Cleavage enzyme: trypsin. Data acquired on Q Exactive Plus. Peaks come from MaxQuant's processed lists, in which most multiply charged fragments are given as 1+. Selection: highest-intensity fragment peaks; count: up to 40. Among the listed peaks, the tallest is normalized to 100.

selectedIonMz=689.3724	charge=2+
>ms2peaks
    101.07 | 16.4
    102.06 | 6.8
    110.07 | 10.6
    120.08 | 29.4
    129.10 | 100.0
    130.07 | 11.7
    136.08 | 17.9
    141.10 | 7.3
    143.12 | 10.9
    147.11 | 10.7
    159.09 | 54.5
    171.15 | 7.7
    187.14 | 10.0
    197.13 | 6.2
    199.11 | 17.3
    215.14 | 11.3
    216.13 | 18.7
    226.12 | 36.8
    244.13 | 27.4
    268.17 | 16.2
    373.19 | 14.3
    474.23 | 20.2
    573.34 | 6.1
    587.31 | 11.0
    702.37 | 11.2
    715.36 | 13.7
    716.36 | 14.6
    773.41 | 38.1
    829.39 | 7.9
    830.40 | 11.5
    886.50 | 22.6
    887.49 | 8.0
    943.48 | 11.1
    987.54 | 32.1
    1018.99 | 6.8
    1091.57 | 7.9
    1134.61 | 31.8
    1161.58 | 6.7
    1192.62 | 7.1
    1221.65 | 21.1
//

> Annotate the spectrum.
y1: 147.11
y5: 573.34
y6: 702.37
y7: 773.41
y8: 886.50
y9: 987.54
y10: 1134.61
y11: 1221.65
b2: 244.13
b2-18: 226.12
b3-18: 373.19
b4-18: 474.23
b5-18: 587.31
a1: 129.10
a2: 216.13
int(TI-28): 187.14
int(TI-18): 197.13
int(TI): 215.14
immonium Q: 101.07
immonium E: 102.06
immonium F: 120.08

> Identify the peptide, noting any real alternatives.
(cam)-VSFTIAENQIAK
Chance of being right: 0.85

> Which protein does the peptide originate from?
Chromosome partitioning protein ParA (BKM63_22040, A0A1J7CIU8), residues 201 to 212 (shared; other genes: 1).

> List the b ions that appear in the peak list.
b2.

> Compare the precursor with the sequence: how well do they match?
The calculated m/z comes out at 689.3723, for an error of +0.2 ppm.

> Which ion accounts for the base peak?
m/z 129.10 is a1: the first residue (V), charge 1+, minus CO.